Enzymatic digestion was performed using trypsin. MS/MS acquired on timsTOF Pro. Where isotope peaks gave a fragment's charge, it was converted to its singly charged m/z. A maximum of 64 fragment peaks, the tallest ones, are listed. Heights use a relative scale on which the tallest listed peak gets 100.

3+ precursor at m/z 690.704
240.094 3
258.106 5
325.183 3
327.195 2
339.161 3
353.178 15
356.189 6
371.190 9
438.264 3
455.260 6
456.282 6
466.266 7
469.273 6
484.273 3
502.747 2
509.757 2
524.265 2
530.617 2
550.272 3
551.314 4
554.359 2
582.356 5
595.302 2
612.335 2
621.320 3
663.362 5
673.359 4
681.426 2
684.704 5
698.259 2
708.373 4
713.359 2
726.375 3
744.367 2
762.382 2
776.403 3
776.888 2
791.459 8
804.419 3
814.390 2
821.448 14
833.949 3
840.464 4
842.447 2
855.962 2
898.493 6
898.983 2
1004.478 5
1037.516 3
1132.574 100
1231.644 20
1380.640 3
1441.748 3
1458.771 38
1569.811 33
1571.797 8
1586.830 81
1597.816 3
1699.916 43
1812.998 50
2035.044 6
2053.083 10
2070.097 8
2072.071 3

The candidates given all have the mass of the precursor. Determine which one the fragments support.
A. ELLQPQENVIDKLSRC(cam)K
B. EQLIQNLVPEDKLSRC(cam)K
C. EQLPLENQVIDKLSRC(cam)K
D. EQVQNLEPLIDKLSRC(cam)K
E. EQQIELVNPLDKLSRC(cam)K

B = EQLIQNLVPEDKLSRC(cam)K. Series b and y, matched ions: 5 for A, 14 for B, 7 for C, 5 for D and 5 for E.

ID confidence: 0.99
Explained peaks:
y9 1132.574
y13 1586.830
y15 1812.998
y14 1699.916
y12 1458.771
y13-NH3 1569.811
y10 1231.644
b3-H2O 353.178
b7-H2O 821.448
b3 371.190
precursor 2070.097
y6 791.459
b4-H2O 466.266
int. QNLV 455.260
y15-NH3 2+ 898.493
int. IQN 356.189
a4 456.282
int. LIQN 469.273
b2 258.106
y5 663.362
precursor-H2O 3+ 684.704
b6-H2O 708.373
b2-H2O 240.094
y4 550.272
y12-NH3 1441.748
b4 484.273
b6 726.375
y8-NH3 2+ 509.757
b5 612.335
b5-NH3 595.302